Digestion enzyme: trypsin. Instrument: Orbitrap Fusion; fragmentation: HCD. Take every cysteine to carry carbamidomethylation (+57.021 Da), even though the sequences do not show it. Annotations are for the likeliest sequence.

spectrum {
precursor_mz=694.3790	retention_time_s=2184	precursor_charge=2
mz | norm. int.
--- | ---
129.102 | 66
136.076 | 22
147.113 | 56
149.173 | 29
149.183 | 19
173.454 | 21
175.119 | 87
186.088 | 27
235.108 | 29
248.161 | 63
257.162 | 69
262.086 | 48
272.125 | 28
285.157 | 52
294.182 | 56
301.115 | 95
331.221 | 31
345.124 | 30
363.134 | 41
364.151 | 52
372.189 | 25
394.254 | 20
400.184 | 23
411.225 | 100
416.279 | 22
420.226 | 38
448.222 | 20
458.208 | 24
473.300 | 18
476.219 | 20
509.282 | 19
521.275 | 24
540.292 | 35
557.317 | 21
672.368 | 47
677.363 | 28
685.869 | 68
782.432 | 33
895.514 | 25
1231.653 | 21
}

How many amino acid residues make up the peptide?
The peptide is 11 residues long.

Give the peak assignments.
175.119 y1; 331.221 y2; 557.317 y4; 262.086 b2; 363.134 b3; 476.219 b4; 540.292 y4-NH3; 782.432 y6-NH3; 895.514 y7-NH3; 345.124 b3-H2O; 458.208 b4-H2O; 448.222 a4; 685.869 parent-NH3^2+

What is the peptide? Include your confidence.
TCTLLNKPERR, very high

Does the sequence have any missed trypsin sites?
The count is 1, after R10.

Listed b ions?
b2, b3 and b4.

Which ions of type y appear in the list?
y1, y2 and y4.